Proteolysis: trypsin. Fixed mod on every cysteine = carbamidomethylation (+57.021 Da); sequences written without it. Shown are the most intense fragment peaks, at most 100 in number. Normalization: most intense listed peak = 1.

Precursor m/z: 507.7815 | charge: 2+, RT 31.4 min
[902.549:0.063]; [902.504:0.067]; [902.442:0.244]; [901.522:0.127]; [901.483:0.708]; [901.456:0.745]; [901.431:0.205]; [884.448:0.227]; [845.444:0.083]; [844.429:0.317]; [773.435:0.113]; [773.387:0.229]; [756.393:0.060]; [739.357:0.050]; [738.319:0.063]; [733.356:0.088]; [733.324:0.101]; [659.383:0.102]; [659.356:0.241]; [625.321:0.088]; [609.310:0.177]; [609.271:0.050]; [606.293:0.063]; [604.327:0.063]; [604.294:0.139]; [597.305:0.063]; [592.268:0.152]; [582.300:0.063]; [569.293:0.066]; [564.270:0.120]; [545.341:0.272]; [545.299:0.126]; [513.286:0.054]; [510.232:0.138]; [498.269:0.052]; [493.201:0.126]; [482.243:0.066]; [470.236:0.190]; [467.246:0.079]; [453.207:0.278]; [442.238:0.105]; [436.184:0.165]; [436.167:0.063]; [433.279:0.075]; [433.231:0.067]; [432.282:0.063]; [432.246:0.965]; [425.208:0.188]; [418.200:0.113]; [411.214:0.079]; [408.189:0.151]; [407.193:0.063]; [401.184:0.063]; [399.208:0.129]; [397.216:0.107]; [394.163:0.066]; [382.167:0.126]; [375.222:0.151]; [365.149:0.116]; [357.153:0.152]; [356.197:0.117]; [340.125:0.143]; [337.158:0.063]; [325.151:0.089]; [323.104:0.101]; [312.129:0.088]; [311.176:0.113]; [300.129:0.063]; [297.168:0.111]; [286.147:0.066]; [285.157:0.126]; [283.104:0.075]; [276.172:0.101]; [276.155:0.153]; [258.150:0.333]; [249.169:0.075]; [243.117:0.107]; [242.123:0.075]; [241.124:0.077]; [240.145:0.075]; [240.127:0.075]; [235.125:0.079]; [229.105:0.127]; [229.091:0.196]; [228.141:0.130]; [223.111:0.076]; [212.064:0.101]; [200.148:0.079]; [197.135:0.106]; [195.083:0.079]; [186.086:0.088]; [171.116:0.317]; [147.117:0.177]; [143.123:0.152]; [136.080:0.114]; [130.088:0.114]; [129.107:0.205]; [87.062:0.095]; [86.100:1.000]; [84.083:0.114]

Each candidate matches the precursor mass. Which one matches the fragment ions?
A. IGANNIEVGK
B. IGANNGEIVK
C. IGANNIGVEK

C: IGANNIGVEK.

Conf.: confident, 99%
Marked peaks:
m/z 130.088: y1-NH3
m/z 258.150: y2-H2O
m/z 276.155: y2
m/z 285.157: internal-NIG
m/z 300.129: internal-ANN
m/z 356.197: b4
m/z 357.153: internal-GANN
m/z 375.222: y3
m/z 432.246: y4
m/z 442.238: y9-H2O²⁺
m/z 453.207: b5-NH3
m/z 470.236: b5
m/z 659.383: y6
m/z 756.393: y7-NH3
m/z 884.448: y9-NH3
m/z 901.483: y9